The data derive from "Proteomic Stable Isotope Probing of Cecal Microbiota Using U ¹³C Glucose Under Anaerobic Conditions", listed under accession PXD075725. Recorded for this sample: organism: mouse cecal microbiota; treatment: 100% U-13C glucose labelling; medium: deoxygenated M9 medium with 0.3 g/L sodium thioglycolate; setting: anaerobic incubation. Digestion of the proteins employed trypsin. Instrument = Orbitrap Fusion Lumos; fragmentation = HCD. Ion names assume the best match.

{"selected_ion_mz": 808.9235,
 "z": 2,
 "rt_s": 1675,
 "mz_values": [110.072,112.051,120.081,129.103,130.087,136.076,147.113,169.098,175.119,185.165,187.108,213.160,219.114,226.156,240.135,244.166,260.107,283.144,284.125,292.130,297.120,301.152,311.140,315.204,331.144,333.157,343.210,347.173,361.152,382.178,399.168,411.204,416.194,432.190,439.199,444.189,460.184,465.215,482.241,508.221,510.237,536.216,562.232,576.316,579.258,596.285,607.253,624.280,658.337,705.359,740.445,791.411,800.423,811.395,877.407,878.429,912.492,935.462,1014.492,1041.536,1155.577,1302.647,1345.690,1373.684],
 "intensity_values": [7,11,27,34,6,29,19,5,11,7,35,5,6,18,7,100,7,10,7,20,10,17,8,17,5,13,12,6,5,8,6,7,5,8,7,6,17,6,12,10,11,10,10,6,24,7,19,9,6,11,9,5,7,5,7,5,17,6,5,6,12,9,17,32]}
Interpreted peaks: {"y1 +K": 147.113, "y2 +P": 244.166, "y3 +A": 315.204, "y6 +GGF": 576.316, "y7 +E": 705.359, "y9 +GD": 877.407, "b8": 740.445, "b10 +GD": 912.492, "b11 +E": 1041.536, "b13 +GG": 1155.577, "b14 +F": 1302.647, "b15 +A": 1373.684, "y1-H2O": 129.103, "y1-NH3": 130.087, "y2-H2O": 226.156, "y14-NH3++": 658.337, "a15": 1345.690, "GGFA internal": 333.157, "imm(F)": 120.081}
Sequences that fit:
- ARGLATAVGDEGGFAPK (confidence 90%)
Modified residues: none
Share of listed intensity explained: 45%
Cleavages seen: 7 of 16
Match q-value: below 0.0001
Order not shown by the fragments: A1-V8, G9-D10